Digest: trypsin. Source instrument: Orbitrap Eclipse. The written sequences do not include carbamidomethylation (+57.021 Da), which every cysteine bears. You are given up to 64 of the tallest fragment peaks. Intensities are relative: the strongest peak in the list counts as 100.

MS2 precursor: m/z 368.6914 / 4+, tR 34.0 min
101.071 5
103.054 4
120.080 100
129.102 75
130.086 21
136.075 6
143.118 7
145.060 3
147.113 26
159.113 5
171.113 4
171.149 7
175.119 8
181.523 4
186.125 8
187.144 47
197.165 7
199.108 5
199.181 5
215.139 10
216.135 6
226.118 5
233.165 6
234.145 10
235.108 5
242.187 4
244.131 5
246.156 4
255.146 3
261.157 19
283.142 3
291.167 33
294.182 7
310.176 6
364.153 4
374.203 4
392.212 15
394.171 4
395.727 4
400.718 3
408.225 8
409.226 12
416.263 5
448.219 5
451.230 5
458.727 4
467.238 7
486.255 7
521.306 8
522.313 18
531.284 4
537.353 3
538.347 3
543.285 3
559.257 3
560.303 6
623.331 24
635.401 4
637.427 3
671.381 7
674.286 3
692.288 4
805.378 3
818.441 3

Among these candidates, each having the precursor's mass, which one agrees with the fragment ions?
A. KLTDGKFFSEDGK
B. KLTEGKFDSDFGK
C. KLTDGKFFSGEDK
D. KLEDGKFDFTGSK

D, i.e. KLEDGKFDFTGSK.

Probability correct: 99%
Explained peaks: {"120.080": "immonium F", "129.102": "y1-H2O", "291.167": "y3", "147.113": "y1", "130.086": "y1-NH3", "392.212": "y4", "234.145": "y2", "671.381": "b6", "486.255": "b4", "467.238": "b8 2+", "216.135": "y2-H2O", "448.219": "int(DGKF)", "458.727": "b8-NH3 2+", "374.203": "y4-H2O", "364.153": "int(DFT)", "242.187": "b2", "543.285": "b5", "818.441": "b7", "400.718": "b7-H2O 2+"}